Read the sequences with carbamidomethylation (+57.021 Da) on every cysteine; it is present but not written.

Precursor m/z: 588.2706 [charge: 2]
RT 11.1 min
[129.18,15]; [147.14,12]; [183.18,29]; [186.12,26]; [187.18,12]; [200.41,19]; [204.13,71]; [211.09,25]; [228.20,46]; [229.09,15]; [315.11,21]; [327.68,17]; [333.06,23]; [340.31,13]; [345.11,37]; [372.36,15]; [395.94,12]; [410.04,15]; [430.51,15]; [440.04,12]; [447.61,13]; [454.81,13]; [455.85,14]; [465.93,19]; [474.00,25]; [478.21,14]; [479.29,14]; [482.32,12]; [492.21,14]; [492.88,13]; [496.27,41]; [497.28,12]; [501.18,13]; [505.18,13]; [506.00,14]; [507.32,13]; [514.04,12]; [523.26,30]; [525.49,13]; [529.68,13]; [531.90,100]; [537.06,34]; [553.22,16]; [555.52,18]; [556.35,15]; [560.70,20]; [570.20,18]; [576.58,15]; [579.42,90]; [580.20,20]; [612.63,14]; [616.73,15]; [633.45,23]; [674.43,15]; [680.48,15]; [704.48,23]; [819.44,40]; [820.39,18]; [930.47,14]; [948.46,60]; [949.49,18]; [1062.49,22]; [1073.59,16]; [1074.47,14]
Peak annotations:
y1	147.14
y2	204.13
y4	496.27
y5	633.45
y6	704.48
y7	819.44
y8	948.46
y9	1062.49
y9++	531.90
b2	228.20
b6	680.48
y1-H2O	129.18
y2-H2O	186.12
y8-H2O	930.47
b2-NH3	211.09
precursor-H2O++	579.42
y4 isotope	497.28
y7 isotope	820.39
y8 isotope	949.49
Call: LNEDAHYEGK
Est. probability: 0.99
Also possible: none
Formula: C50H74N14O19
Calculated mass: 1174.5255 Da
Error: +1.0 ppm
Bonds covered: 8 of 9
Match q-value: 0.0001

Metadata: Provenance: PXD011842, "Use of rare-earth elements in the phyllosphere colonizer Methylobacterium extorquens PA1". Species sampled: Methylorubrum extorquens PA1. The study examines how rare-earth elements such as La3+ regulate methanol dehydrogenases and other proteins in the phyllosphere bacterium Methylobacterium extorquens PA1. Proteomes of bacteria recovered from Arabidopsis thaliana leaves (in planta) were compared with those of bacteria grown on plates, and La3+-regulated proteins were identified in defined media. Conditions of this sample: strain: PA1; material: bacterial cells. The digest was prepared with trypsin. These are HCD spectra acquired on Orbitrap Fusion. The fragment scans are low resolution (about ±0.5 m/z).